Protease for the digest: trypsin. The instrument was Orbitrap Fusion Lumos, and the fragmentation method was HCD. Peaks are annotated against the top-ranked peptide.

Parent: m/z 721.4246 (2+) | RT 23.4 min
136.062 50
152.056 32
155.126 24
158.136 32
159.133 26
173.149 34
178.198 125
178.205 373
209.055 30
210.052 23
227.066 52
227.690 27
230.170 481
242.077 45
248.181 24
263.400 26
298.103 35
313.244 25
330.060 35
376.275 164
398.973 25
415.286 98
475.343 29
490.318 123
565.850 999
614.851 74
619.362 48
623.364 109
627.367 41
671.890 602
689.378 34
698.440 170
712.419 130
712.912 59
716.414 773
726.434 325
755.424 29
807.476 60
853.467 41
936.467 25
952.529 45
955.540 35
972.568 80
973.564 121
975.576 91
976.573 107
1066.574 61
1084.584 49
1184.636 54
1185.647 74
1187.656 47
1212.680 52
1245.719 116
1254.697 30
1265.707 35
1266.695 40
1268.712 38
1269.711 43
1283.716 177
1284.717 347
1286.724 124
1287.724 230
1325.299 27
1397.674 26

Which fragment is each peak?
376.275 (y(1) +K(tmt)), 490.318 (y(2) +N), 619.362 (y(3) +E), 716.414 (y(4) +P), 565.850 (y(6)^2+ +GK(tmt)), 1245.719 (y(7) +D), 623.364 (y(7)^2+), 671.890 (y(8)^2+ +P), 726.434 (b(5)), 952.529 (b(7) +PE), 1066.574 (b(8) +N), 614.851 (y(7)-NH3^2+), 698.440 (a(5)), 712.419 (p-H2O^2+), 712.912 (p-NH3^2+), 415.286 (internal GK(tmt)), 627.367 (internal PDGK(tmt)), 853.467 (internal PDGK(tmt)PE), 230.170 (intact tag)

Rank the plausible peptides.
1. VPDGK(tmt)PENK(tmt) [0.99]

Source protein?
Inorganic pyrophosphatase 2, mitochondrial (Ppa2, Q91VM9), residues 238 to 246.